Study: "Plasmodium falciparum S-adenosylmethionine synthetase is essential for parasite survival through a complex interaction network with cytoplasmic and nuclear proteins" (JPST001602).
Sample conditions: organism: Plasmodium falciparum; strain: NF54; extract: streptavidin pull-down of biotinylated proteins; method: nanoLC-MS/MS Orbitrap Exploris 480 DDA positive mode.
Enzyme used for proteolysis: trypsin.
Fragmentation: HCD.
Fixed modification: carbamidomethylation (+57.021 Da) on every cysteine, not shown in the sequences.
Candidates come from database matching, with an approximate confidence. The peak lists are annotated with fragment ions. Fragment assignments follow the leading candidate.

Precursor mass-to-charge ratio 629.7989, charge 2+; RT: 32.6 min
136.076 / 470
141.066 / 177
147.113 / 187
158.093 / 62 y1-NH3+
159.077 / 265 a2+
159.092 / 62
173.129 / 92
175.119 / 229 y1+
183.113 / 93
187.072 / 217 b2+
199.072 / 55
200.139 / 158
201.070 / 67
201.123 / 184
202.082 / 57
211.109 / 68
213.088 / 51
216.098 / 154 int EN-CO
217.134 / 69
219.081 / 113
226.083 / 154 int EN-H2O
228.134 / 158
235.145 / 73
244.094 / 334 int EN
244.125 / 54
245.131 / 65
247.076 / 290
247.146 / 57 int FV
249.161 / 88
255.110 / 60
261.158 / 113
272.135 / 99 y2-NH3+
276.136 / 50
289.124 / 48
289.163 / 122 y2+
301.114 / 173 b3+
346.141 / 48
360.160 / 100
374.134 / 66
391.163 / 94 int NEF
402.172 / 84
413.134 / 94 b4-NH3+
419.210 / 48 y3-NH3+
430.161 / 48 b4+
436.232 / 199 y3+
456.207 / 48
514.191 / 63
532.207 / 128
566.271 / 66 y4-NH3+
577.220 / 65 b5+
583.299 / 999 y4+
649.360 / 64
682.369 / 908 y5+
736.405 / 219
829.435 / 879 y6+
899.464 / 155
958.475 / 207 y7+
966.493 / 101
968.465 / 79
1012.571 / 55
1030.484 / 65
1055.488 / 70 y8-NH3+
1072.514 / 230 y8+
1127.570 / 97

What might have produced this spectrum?
GENEFVFFNR [confident]

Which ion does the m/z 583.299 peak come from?
The ion at m/z 583.299 is y4+, corresponding to the last 4 residues (FFNR), charge 1+.

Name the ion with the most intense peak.
The signal at m/z 583.299 is annotated y4+: the last 4 residues (FFNR), charge 1+.

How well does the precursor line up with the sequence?
The expected m/z is 629.7962, making the error +4.3 ppm.